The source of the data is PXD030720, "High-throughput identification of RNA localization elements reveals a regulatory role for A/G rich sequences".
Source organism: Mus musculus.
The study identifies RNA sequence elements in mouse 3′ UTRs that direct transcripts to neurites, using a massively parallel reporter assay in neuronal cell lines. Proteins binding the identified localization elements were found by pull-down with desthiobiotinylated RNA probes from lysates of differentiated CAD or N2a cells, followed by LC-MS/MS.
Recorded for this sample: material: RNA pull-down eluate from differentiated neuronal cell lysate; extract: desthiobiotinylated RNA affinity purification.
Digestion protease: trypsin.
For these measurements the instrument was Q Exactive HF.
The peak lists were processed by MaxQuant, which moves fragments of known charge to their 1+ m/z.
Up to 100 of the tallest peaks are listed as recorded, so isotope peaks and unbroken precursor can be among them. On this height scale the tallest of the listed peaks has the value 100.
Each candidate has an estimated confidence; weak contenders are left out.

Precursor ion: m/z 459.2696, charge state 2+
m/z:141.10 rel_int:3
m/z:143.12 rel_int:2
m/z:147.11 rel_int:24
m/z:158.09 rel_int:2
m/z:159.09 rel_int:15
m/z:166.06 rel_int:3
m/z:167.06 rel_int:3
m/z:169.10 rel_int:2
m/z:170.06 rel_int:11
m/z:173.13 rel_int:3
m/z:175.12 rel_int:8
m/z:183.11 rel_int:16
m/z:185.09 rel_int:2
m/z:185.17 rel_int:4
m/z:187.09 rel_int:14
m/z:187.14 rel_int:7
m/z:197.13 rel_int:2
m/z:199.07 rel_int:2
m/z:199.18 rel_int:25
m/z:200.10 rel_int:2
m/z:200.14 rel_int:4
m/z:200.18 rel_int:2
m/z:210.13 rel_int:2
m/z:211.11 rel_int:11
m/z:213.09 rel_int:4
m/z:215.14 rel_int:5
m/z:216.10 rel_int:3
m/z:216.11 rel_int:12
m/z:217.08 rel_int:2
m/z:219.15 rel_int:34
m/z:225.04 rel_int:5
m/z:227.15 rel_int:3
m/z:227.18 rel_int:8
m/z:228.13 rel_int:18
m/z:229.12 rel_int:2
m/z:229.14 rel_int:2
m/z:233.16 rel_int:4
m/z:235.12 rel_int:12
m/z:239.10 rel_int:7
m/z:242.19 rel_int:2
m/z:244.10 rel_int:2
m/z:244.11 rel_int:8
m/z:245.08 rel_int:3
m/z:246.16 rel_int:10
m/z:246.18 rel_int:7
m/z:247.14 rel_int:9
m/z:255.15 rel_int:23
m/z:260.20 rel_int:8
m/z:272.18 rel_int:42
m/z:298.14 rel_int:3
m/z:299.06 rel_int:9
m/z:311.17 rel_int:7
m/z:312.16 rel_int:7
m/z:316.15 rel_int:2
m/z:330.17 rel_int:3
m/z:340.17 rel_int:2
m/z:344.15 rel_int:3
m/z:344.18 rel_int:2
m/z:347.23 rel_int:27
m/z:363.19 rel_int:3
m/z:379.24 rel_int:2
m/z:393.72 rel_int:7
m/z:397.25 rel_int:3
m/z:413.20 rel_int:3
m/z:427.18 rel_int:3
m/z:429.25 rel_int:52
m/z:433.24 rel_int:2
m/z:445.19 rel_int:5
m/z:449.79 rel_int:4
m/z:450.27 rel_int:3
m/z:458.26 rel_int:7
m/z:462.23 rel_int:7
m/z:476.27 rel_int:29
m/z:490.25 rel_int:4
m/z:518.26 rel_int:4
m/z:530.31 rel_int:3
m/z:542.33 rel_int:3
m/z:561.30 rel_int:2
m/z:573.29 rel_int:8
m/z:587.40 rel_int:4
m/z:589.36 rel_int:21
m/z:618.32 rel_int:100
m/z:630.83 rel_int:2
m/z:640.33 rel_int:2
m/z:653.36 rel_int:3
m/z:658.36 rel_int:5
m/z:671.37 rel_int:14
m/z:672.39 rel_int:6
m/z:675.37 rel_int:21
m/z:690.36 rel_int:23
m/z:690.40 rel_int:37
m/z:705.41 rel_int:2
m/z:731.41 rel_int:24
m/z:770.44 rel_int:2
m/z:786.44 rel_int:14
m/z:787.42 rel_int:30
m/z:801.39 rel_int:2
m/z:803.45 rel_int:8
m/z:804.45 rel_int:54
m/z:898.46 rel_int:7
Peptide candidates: {"INTIESLK": "90%", "LNTLESLK": "10%"}
I/L variants: identical fragment masses.
PTMs: none | Elemental formula: C40H72N10O14 | Matched intensity: 32% | Bond coverage: 7 of 7 | Order taken from the database: none
Interpreted peaks (top candidate): 147.11 [y1], 260.20 [y2], 347.23 [y3], 476.27 [y4], 589.36 [y5], 690.40 [y6], 804.45 [y7], 228.13 [b2], 242.19 [y2-H2O], 458.26 [y4-H2O], 672.39 [y6-H2O], 786.44 [y7-H2O], 787.42 [y7-NH3], 393.72 [y7-H2O^2], 211.11 [b2-NH3], 311.17 [b3-H2O], 312.16 [b3-NH3], 640.33 [b6-H2O], 200.14 [a2], 450.27 [precursor-H2O^2], 330.17 [int. IES], 344.18 [int. TIE], 229.14 [b2 M+1]